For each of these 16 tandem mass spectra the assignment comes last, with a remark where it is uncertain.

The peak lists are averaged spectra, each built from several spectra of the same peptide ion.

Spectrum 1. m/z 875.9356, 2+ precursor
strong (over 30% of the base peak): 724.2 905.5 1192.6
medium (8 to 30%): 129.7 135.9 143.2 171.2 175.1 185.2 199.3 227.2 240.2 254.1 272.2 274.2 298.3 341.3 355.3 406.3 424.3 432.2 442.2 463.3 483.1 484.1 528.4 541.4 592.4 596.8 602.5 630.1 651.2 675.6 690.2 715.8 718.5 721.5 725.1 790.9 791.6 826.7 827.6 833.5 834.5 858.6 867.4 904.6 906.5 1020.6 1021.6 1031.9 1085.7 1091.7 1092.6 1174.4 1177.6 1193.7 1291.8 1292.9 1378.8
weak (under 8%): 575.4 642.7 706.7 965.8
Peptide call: AVTTSVTADAIEEC[Carbamidomethyl]RK (very strong, 99%)
Assignments:
ion	m/z
y3 +C[Carbamidomethyl]RK	463.3
y4 +E	592.4
y5 +E	721.5
y6 +I	834.5
y7 +A	905.5
y8 +D	1020.6
y9 +A	1091.7
y10 +T	1192.6
y10^2	596.8
y11 +V	1291.8
y12 +S	1378.8
y12^2	690.2
b2 +AV	171.2
b3 +T	272.2
y4-NH3	575.4
b3-H2O	254.1
b4-H2O	355.3
b5-H2O	442.2
b6-H2O	541.4
a2	143.2
y7 M+1	906.5
y8 M+1	1021.6
y9 M+1	1092.6
y10 M+1	1193.7
y11 M+1	1292.9

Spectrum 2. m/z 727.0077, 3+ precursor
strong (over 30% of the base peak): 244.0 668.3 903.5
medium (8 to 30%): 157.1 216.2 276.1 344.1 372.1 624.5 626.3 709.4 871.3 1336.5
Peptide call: DGALQM[Oxidation]LVSNTEYDEHKGR (weak, 60%)
Assignments:
ion	m/z
y5	626.3
y10^2	624.5
y11^2 +S	668.3
b3 +DGA	244.0
y1-H2O	157.1
a3	216.2

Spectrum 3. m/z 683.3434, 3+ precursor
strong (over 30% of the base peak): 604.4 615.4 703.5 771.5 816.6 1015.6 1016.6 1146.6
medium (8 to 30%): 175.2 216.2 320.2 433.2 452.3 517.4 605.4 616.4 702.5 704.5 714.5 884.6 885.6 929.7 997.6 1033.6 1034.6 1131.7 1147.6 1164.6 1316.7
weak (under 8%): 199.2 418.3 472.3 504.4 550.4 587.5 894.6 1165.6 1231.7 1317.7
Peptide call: EGYTLRPTDMLGVYAFSK (strong, 90%)
Assignments:
ion	m/z
y4	452.3
y5 +Y	615.4
y6 +V	714.5
y7 +G	771.5
y8 +L	884.6
y9 +M	1015.6
y11 +TD	1231.7
b9	1033.6
b9^2	517.4
b10 +M	1164.6
y2-H2O	216.2
y9-H2O	997.6
b4-H2O	433.2
b6-H2O	702.5
b6-NH3	703.5
b10-H2O	1146.6
b12-H2O	1316.7
b6-NH3 M+1	704.5
y8 M+1	885.6
y9 M+1	1016.6
b9 M+1	1034.6
b10-H2O M+1	1147.6
b10 M+1	1165.6

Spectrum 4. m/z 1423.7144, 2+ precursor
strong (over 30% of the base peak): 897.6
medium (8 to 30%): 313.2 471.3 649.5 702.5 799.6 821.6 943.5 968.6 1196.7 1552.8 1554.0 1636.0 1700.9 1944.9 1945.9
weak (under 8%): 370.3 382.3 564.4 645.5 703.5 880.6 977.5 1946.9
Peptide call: AAVAWGPGQPLVM[Oxidation]EEVEVAPPGPMEIR (weak, 55%)
Assignments:
ion	m/z
y5	645.5
y6 +G	702.5
y7 +P	799.6
b4	313.2
b9-NH3	821.6
a5	471.3
y14 or b15	1552.8

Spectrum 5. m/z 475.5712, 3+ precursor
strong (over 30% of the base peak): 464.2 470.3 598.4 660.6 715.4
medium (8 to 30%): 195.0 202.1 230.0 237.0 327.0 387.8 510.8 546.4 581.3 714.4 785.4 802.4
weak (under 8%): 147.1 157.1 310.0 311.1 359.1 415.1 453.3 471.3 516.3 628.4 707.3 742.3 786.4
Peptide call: DNNAAHASEALRR (strong, 90%)
Assignments:
ion	m/z
y7	802.4
y8^2 +H	470.3
y11^2 +NAA	598.4
b2 +DN	230.0
b4 +NA	415.1
y1-H2O	157.1
y6-NH3	714.4
y7-NH3	785.4
b3-NH3	327.0
a2	202.1
y7-NH3 M+1	786.4

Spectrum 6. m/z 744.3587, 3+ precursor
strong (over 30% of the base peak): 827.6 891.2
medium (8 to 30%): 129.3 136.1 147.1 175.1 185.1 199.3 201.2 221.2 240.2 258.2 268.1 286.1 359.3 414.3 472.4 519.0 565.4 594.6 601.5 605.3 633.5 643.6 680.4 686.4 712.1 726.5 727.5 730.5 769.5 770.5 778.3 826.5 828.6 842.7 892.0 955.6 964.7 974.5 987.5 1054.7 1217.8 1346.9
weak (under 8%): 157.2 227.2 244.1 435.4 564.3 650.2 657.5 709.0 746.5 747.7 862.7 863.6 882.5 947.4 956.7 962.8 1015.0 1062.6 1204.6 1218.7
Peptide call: DSTFPEAHEYVKPEEIPSR (very strong, 99%)
Assignments:
ion	m/z
y3 +PSR	359.3
y4 +I	472.4
y5 +E	601.5
y6 +E	730.5
y7 +P	827.6
y7^2	414.3
y8 +K	955.6
y9 +V	1054.7
y10 +Y	1217.8
y11 +E	1346.9
y13^2 +AH	778.3
y14^2 +E	842.7
y15^2 +P	891.2
y15^3	594.6
y16^2 +F	964.7
y16^3	643.6
y17^2 +T	1015.0
b17^3	657.5
b18^3 +S	686.4
y1-H2O	157.2
b2-H2O	185.1
y9-H2O^2 or y13^3	519.0
Y immonium	136.1
y7 M+1	828.6
y8 M+1	956.7
y10 M+1	1218.7

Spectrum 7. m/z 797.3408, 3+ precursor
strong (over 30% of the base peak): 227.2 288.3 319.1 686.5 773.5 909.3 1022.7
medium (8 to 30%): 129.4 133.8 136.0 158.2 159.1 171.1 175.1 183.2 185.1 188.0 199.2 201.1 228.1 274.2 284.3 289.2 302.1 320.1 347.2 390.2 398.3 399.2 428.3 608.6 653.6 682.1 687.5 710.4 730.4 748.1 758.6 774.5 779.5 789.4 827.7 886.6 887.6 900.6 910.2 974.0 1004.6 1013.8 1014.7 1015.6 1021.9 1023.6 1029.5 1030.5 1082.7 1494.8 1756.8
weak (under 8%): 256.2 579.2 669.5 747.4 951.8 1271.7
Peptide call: C[Carbamidomethyl]WPEYC[Carbamidomethyl]GGGGGGHQ[Deamidated]LSPWDIR (very strong, 99%)
Assignments:
ion	m/z
y1 +R	175.1
y2 +I	288.3
y5 +PWD	686.5
y6 +S	773.5
y7 +L	886.6
y8 +Q[Deamidated]	1015.6
y15	1494.8
y15^2	748.1
y17^2 +YC[Carbamidomethyl]	909.3
y18^2 +E	974.0
y19^2 +P	1022.7
b2 +C[Carbamidomethyl]W	347.2
y1-NH3	158.2
y5-NH3	669.5
y12-H2O^2	653.6
y17-H2O^2	900.6
a2	319.1
y13-H2O^2 or y19^3	682.1
Y immonium	136.0
W immonium	159.1
y7 M+1	887.6

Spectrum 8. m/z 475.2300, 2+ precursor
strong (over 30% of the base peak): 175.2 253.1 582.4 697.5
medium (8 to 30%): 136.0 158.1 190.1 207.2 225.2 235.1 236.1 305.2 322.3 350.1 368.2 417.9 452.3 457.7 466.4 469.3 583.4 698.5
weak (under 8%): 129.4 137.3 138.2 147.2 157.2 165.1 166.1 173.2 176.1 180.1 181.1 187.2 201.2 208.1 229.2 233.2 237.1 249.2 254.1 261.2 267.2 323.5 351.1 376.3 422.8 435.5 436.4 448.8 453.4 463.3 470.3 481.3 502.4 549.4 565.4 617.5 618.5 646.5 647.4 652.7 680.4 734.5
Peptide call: DHDLFFR (very strong, 99%)
Assignments:
ion	m/z
y1 +R	175.2
y2 +F	322.3
y3 +F	469.3
y4 +L	582.4
y5 +D	697.5
y6^2 +H	417.9
b2 +DH	253.1
b3 +D	368.2
b4 +L	481.3
y1-H2O	157.2
y1-NH3	158.1
y2-NH3	305.2
y3-NH3	452.3
y4-NH3	565.4
y5-NH3	680.4
b2-H2O	235.1
b2-NH3	236.1
b3-H2O	350.1
b4-H2O	463.3
a2	225.2
precursor-H2O^2	466.4
b3-H2O M+1	351.1
y3 M+1	470.3
y4 M+1	583.4
y5 M+1	698.5

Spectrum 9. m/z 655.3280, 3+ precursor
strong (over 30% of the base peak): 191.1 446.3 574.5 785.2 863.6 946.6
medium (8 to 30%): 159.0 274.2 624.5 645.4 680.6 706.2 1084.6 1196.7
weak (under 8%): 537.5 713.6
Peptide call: AFLSADVIHM[Oxidation]AFQAPSSR (strong, 90%)
Assignments:
ion	m/z
y4	446.3
y6 +QA	645.4
y8 +AF	863.6
y10^2 +HM[Oxidation]	574.5
y12^2 +VI	680.6
y17^2	946.6
a2	191.1

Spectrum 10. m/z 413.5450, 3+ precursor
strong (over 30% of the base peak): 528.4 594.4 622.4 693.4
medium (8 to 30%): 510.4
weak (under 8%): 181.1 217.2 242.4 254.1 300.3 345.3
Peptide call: EPHLYAFSFK (weak, 60%)
Assignments:
ion	m/z
y4	528.4
y5^2 +A	300.3
y4-H2O	510.4
b5-H2O	622.4
b6-H2O	693.4

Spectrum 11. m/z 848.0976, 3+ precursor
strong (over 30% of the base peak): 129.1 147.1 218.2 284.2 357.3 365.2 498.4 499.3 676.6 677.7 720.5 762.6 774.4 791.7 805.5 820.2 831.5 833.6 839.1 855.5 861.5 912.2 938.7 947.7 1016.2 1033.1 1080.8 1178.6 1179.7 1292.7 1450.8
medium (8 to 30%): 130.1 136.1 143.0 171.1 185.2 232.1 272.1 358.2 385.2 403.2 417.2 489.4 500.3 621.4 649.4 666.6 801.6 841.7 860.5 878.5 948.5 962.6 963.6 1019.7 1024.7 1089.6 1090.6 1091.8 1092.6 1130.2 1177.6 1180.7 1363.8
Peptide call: AVLVEHALAN[Deamidated]GDAERDVDTSIFAK (very strong, 99%)
Assignments:
ion	m/z
y1 +K	147.1
y2 +A	218.2
y3 +F	365.2
y6 +TSI	666.6
y9^2 +DVD	498.4
y12^2 +AER	676.6
y14^2 +GD	762.6
y15^2 +N[Deamidated]	820.2
y16^2 +A	855.5
y17^2 +L	912.2
y18^2 +A	947.7
y19^2 +H	1016.2
y20^2 +E	1080.8
y21^2 +V	1130.2
y22^3 +L	791.7
b2 +AV	171.1
b3 +L	284.2
b6 +VEH	649.4
b7 +A	720.5
b8 +L	833.6
b8^2	417.2
b10 +AN[Deamidated]	1019.7
b15^2	774.4
b20^2	1033.1
b21^2 +I	1089.6
y1-H2O	129.1
y22-H2O^2	1177.6
a6	621.4
a2 or b3^2	143.0

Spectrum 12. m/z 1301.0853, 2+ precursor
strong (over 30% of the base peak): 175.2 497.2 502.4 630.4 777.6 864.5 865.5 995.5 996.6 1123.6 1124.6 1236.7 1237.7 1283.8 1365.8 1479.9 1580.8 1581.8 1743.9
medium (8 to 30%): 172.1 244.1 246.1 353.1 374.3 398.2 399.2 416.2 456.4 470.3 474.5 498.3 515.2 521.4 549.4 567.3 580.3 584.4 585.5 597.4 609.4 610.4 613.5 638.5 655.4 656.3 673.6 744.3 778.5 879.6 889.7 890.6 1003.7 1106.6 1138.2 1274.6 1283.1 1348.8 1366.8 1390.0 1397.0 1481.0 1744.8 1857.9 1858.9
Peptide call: EDGNVSAANYTNELQMSFQQQAR (very strong, 99%)
Assignments:
ion	m/z
y1 +R	175.2
y3 +QA	374.3
y4 +Q	502.4
y5 +Q	630.4
y6 +F	777.6
y7 +S	864.5
y8 +M	995.5
y9 +Q	1123.6
y10 +L	1236.7
y11 +E	1365.8
y12 +N	1479.9
y13 +T	1580.8
y14 +Y	1743.9
y15 +N	1857.9
b4	416.2
b5 +V	515.2
b8 +SAA	744.3
y5-NH3	613.5
y9-NH3	1106.6
y11-NH3	1348.8
b4-H2O	398.2
b5-H2O	497.2
b6-H2O	584.4
b7-H2O	655.4
y6 M+1	778.5
y7 M+1	865.5
y8 M+1	996.6
y9 M+1	1124.6
y10 M+1	1237.7
y11 M+1	1366.8
y12 M+1	1481.0
y13 M+1	1581.8
y14 M+1	1744.8
y15 M+1	1858.9

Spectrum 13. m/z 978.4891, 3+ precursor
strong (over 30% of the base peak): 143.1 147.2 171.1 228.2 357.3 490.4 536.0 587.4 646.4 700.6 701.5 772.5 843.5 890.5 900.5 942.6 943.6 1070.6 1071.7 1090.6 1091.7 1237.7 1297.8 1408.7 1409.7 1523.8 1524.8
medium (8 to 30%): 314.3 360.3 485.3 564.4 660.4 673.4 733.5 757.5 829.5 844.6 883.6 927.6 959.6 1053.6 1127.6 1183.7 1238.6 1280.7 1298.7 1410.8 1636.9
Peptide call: AVANKPDFVQLNIN[Deamidated]GNFISDEGVDEVK (moderate, 80%); or AVANKPDFVQLNINGN[Deamidated]FISDEGVDEVK (very weak, 15%)
Too few site-determining ions to place the modification firmly.
Assignments for the first candidate:
ion	m/z
y1 +K	147.2
y4 +DEV	490.4
y6 +GV	646.4
y8 +DE	890.5
y10 +IS	1090.6
y11 +F	1237.7
y13 +GN	1408.7
y14 +N[Deamidated]	1523.8
y15 +I	1636.9
b2 +AV	171.1
b8	843.5
b9 +V	942.6
b10 +Q	1070.6
b10^2	536.0
b11 +L	1183.7
b12 +N	1297.8
y2-H2O	228.2
y3-H2O	357.3
y7-H2O	757.5
y9-H2O	959.6
b6-NH3	564.4
b10-NH3	1053.6
a2	143.1
b8 M+1	844.6
b9 M+1	943.6
b10 M+1	1071.7
y10 M+1	1091.7
y11 M+1	1238.6
b12 M+1	1298.7
y13 M+1	1409.7
y14 M+1	1524.8

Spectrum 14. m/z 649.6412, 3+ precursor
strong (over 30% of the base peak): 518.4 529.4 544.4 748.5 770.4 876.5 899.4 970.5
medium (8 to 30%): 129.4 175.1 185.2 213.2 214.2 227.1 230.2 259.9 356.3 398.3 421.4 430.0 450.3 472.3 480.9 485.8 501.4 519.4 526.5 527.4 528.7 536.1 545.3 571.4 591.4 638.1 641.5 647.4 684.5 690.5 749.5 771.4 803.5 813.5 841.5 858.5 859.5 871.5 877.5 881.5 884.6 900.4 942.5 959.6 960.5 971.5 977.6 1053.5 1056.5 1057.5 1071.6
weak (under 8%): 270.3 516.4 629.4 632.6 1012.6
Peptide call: EREEPEEATQTEPFVR (very strong, 99%)
Assignments:
ion	m/z
y1 +R	175.1
y3 +FV	421.4
y4 +P	518.4
y4^2	259.9
y5 +E	647.4
y6 +T	748.5
y7 +Q	876.5
y8 +T	977.6
b4	544.4
b5 +P	641.5
b6 +E	770.4
b7 +E	899.4
b7^2	450.3
b8 +A	970.5
b8^2	485.8
b9 +T	1071.6
y4-NH3	501.4
y5-H2O	629.4
y7-H2O	858.5
y7-NH3	859.5
y8-NH3	960.5
b3-NH3	398.3
b7-H2O	881.5
b9-H2O	1053.5
b10-H2O^2	591.4
a7	871.5
y4 M+1	519.4
b4 M+1	545.3
y6 M+1	749.5
b6 M+1	771.4
y7 M+1	877.5
b7 M+1	900.4
b8 M+1	971.5

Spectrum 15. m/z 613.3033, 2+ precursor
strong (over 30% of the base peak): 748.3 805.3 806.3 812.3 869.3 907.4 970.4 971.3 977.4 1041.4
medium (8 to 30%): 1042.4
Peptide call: ALATGGYAAM[Oxidation]QR (strong, 90%)
Assignments:
ion	m/z
y7	812.3
y8 +G	869.3
y9 +T	970.4
y10 +A	1041.4
y9 M+1	971.3
y10 M+1	1042.4

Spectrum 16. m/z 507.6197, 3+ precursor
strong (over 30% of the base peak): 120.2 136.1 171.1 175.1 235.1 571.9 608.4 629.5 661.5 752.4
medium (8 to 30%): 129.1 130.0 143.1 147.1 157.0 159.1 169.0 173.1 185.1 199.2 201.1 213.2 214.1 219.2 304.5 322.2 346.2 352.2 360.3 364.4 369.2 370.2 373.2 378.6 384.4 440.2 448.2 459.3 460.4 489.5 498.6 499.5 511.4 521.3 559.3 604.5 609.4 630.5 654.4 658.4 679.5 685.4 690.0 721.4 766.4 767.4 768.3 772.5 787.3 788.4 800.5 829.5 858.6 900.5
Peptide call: AAALQAHHLPAAPPR (very strong, 99%)
Assignments:
ion	m/z
y1 +R	175.1
y3 +PP	369.2
y3^2	185.1
y4 +A	440.2
y5 +A	511.4
y6 +P	608.4
y7 +L	721.4
y9^2 +HH	498.6
y12^2 +LQA	654.4
y13^2 +A	690.0
b2 +AA	143.1
b3 +A	214.1
y6 M+1	609.4

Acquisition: The biological source of the sample is Zea mays. Peptide fragmentation: HCD. Fragment masses are of low resolution, good to about 0.5 m/z.